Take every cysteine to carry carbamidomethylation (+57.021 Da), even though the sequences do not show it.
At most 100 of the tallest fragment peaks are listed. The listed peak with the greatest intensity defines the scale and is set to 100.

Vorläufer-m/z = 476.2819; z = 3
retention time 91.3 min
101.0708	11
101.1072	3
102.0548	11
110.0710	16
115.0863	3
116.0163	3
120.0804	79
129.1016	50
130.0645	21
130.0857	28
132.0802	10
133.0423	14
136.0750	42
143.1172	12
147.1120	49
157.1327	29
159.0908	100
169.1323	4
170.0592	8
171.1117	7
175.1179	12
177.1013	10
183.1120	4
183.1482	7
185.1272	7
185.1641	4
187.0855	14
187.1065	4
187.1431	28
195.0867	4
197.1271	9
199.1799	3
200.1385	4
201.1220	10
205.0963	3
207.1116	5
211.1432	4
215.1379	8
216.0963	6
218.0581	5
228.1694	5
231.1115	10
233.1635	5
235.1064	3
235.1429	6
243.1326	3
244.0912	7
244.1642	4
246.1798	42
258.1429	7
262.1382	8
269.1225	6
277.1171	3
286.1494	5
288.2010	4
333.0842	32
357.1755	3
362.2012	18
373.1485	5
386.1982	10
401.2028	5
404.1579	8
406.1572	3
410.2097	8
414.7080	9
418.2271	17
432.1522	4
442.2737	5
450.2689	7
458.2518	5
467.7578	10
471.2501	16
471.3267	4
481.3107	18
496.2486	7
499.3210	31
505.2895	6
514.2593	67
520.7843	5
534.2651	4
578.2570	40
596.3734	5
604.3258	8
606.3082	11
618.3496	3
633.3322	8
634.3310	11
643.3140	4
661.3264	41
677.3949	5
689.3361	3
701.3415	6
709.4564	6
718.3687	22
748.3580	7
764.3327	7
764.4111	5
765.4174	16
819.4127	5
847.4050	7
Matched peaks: 147.1120 y_1 +K, 362.2012 y_3 +SQ, 604.3258 y_5 +EL, 718.3687 y_6 +N, 499.3210 b_5, 596.3734 b_6 +P, 709.4564 b_7 +L, 129.1016 y_1-H2O, 130.0857 y_1-NH3, 258.1429 y_2-NH3, 701.3415 y_6-NH3, 481.3107 b_5-H2O, 101.1072 a_1, 471.3267 a_5, 101.0708 imm(Q), 102.0548 imm(E)
Peptide: KLGLSPLNELSQK
P(correct): 99%
Share of listed intensity explained: 22% | Cleavages seen: 6 of 12 | Protein: Tpd52 like 2b (TPD52L2, A0A671Z1E7) | Taxon: Sparus aurata | Precursor neutral mass: 1425.824 Da | Order taken from the database: K1-S5, E9-L10, S11-Q12
Further peaks fit a co-eluting peptide: ERLDFWCGDVK/3 at m/z 475.56, with 246.1798 y_2, 286.1494 b_2, 418.2271 y_4, 514.2593 b_4, 578.2570 y_5, 661.3264 b_5, 764.3327 y_6, 847.4050 b_6

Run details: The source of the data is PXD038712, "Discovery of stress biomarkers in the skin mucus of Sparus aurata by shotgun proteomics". The sample material stems from Sparus aurata. Sample details: material: skin mucus; treatment: hypoxia. Digested with trypsin. Instrument: Q Exactive.